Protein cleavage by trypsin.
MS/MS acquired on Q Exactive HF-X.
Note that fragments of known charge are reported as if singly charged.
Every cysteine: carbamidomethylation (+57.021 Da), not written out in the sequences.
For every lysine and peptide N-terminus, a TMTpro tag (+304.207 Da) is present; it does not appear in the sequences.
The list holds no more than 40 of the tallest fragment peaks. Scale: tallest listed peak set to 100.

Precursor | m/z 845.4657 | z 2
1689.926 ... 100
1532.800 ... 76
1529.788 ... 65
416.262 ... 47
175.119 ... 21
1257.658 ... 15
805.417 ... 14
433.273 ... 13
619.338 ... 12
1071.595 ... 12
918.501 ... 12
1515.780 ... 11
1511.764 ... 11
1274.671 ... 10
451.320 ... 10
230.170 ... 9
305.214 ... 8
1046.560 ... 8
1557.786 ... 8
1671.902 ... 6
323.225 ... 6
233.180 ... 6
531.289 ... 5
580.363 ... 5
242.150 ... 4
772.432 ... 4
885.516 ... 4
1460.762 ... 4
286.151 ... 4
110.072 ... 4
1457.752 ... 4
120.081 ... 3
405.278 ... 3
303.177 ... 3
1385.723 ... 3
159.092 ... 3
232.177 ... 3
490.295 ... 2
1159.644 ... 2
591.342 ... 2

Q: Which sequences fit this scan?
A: QGEWLQIDLQR
Assignment confidence: 99%

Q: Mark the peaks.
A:
  159.092 immonium W
  175.119 y1
  286.151 y2-NH3
  303.177 y2
  305.214 tag ion
  405.278 a1
  416.262 y3
  433.273 b1
  490.295 b2
  531.289 y4
  591.342 a3
  619.338 b3
  772.432 y6
  805.417 b4
  885.516 y7
  918.501 b5
  1046.560 b6
  1071.595 y8
  1159.644 b7
  1257.658 y10
  1274.671 b8
  1689.926 prec

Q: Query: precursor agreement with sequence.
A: The error is -0.1 ppm relative to the theoretical m/z of 845.4658.